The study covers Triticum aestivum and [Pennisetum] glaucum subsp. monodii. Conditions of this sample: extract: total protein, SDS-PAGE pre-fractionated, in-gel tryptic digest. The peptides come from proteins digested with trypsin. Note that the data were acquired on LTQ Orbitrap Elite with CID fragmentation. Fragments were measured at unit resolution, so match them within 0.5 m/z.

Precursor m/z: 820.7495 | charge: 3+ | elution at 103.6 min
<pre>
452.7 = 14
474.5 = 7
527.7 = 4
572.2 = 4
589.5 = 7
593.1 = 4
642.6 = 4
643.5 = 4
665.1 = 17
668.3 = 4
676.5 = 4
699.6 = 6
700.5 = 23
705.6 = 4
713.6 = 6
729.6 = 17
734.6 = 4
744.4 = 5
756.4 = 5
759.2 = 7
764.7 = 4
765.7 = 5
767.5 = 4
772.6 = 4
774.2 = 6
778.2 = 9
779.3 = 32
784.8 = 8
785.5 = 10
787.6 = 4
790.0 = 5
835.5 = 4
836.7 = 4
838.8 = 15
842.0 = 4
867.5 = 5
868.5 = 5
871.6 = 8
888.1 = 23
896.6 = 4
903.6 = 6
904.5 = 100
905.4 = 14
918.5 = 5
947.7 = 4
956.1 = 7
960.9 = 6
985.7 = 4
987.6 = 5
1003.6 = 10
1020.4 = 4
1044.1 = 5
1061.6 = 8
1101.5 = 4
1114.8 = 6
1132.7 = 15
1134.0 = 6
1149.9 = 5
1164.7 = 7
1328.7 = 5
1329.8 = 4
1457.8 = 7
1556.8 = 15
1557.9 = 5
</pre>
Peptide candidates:
- LGSEVTVVEFAPDIVPSMDGEIR (90%)
PTMs: none
Formula: C108H174N26O37S
Share of listed intensity explained: 61%
Cleavages seen: 7 of 22
Order taken from the database: L1-V7, E9-F10, P12-I14, P16-D19, G20-R23
Fragment ions:
452.7	y8^2+
474.5	y4
665.1	y12^2+
700.5	y13^2+
729.6	b14^2+
767.5	b8-H2O
779.3	b15^2+
785.5	b8
838.8	y15^2+
888.1	y16^2+
896.6	b9-H2O
904.5	y8
905.4	y8 13C
1003.6	y9
1061.6	b10
1132.7	b11
1328.7	y12
1329.8	y12 13C
1457.8	b14
1556.8	b15
1557.9	b15 13C